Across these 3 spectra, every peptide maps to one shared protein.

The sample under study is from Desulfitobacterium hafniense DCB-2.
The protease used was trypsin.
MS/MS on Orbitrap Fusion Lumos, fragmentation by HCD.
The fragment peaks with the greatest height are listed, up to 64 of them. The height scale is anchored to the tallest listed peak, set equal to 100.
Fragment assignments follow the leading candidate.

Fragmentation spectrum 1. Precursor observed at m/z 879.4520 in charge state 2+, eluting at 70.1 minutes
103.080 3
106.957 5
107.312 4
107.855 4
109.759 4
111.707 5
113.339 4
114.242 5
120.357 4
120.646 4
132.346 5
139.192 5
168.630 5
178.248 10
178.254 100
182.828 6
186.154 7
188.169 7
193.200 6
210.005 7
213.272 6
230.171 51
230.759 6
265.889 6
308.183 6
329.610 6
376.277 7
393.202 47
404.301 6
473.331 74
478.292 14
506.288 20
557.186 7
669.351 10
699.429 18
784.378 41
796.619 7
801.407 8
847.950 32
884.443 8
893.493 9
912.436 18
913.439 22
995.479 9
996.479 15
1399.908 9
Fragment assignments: y(1) +K[+229.1629] at 376.277, y(2) +P at 473.331, y(4) +PE at 699.429, b(1) +[+229.1629]-M[+31.9898] at 393.202, b(2) +I at 506.288, b(3) +Y at 669.351, b(4) +D at 784.378, b(5) +Q at 912.436, b(6)-CH4SO at 995.479, a(2) at 478.292, a(5) at 884.443, cleaved tag at 230.171
Interpretation: [+229.1629]-M[+31.9898]IYDQM[+15.9949]PEPK[+229.1629]
Confidence: 90%
Next best: none

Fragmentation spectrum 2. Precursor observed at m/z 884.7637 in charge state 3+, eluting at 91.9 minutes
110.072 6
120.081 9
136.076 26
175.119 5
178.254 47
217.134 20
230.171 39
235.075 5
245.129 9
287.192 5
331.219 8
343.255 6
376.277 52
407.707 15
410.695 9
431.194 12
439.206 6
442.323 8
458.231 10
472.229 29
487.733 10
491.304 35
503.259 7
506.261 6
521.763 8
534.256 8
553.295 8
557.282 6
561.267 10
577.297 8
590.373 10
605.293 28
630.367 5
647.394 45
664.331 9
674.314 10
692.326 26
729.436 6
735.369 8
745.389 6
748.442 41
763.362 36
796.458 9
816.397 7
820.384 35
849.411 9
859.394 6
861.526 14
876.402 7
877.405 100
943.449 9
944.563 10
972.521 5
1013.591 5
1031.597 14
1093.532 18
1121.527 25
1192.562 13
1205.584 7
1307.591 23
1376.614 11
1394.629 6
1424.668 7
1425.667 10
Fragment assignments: y(1) +K[+229.1629] at 376.277, y(2) +D at 491.304, y(3) +V at 590.373, y(4) +G at 647.394, y(5) +T at 748.442, y(6) +L at 861.526, b(1) +[+229.1629]-G at 287.192, b(3) +SC[+57.0215] at 534.256, b(4) +A at 605.293, b(5) +S at 692.326, b(6) +A at 763.362, b(7) +G at 820.384, b(8) +G at 877.405, b(10) +PF at 1121.527, b(11) +A at 1192.562, b(12) +D at 1307.591, b(13) +S at 1394.629, y(4)-NH3 at 630.367, y(7)-CH4SO at 944.563, y(8)-CH4SO at 1031.597, b(5)-H2O at 674.314, b(8)-H2O at 859.394, b(13)-H2O at 1376.614, a(3) at 506.261, a(4) at 577.297, a(5) at 664.331, a(6) at 735.369, a(8) at 849.411, a(10) at 1093.532, PF-CO internal at 217.134, SM[+15.9949] internal at 235.075, PF internal at 245.129, PFAD internal at 431.194, imm. F at 120.081, imm. Y at 136.076, cleaved tag at 230.171
Interpretation: [+229.1629]-GSC[+57.0215]ASAGGPFADSYSM[+15.9949]LTGVDK[+229.1629]
Confidence: 99%
Next best: none

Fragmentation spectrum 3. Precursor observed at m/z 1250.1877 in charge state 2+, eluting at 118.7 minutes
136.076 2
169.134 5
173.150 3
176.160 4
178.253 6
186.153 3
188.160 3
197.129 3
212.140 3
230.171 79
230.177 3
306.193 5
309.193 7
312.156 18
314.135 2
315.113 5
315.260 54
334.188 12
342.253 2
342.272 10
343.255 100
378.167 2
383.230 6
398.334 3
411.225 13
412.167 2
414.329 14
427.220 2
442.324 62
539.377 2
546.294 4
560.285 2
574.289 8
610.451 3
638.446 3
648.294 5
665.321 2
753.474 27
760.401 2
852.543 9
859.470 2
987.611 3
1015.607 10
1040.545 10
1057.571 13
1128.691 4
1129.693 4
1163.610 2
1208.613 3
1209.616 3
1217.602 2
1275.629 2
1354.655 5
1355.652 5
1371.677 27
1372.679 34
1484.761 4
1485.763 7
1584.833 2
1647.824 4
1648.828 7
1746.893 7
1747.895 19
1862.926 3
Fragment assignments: y(9) at 1057.571, y(10) +C[+57.0215] at 1217.602, y(12) +PG at 1371.677, y(13) +I at 1484.761, y(14) +Y at 1647.824, y(15) +V at 1746.893, b(1) +[+229.1629]-I at 343.255, b(2) +V at 442.324, b(3) +P at 539.377, b(4) +V at 638.446, b(5) +D at 753.474, b(6) +V at 852.543, b(7) +Y at 1015.607, b(8) +I at 1128.691, y(9)-NH3 at 1040.545, y(12)-NH3 at 1354.655, a(1) at 315.260, a(2) at 414.329, a(4) at 610.451, a(7) at 987.611, VP-CO internal at 169.134, VP internal at 197.129, PVD internal at 312.156, PES internal at 314.135, PGC[+57.0215] internal at 315.113, DVY internal at 378.167, VPVD internal at 411.225, PGC[+57.0215]P internal at 412.167, PESL internal at 427.220, PVDVY internal at 574.289, PGC[+57.0215]PPR internal at 665.321, imm. Y at 136.076, cleaved tag at 230.171, b(8) isotope at 1129.693, y(12)-NH3 isotope at 1355.652, y(12) isotope at 1372.679
Interpretation: [+229.1629]-IVPVDVYIPGC[+57.0215]PPRPESLVY
Confidence: 99%
Next best: none

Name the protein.
NADH-quinone oxidoreductase subunit B (nuoB, B8FRK6).

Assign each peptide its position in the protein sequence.
MIYDQMPEPK (95-104), GSCASAGGPFADSYSMLTGVDK (110-131), IVPVDVYIPGCPPRPESLVY (132-151).

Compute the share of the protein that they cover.
30%, that is 52 of 173 residues.